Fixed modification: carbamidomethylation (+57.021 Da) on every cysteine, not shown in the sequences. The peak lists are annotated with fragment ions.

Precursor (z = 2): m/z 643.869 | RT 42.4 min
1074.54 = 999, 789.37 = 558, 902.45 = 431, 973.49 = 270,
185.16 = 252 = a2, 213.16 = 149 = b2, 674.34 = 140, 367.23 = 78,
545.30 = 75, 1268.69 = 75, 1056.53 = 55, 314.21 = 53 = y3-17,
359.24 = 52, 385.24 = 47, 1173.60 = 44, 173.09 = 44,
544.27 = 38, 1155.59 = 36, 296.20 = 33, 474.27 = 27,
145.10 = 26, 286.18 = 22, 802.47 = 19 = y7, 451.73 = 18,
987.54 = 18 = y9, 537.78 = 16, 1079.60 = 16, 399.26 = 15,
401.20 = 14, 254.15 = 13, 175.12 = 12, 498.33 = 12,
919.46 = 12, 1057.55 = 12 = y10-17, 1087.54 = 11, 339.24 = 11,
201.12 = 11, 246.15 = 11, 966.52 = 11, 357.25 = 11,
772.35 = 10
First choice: VLSGQTIEQAIK
Certainty: 90%
Modified residues: none
Formula: C56H99N15O19
Calculated mass: 1285.7242 Da
Intensity explained: 13%
Observed mass: 1285.723 Da
Order not shown by the fragments: V1-L2, G4-Q5, T6-K12
Looks chimeric with: LVTAIDEADLAR, charge 2, m/z 643.85; its peaks: 175.12 y1; 246.15 y2; 359.24 y3; 385.24 b4; 474.27 y4; 498.33 b5; 545.30 y5; 674.34 y6; 789.37 y7; 902.45 y8; 973.49 y9; 1074.54 y10

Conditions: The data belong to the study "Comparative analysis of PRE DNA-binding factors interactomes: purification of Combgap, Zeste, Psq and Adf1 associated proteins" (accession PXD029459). Taxonomy: Drosophila melanogaster. Experimental condition: strain: S2 cells; material: nuclear extract; extract: immunoprecipitation eluate. Digestion enzyme: trypsin. The experiment used Orbitrap Fusion Lumos as its mass spectrometer.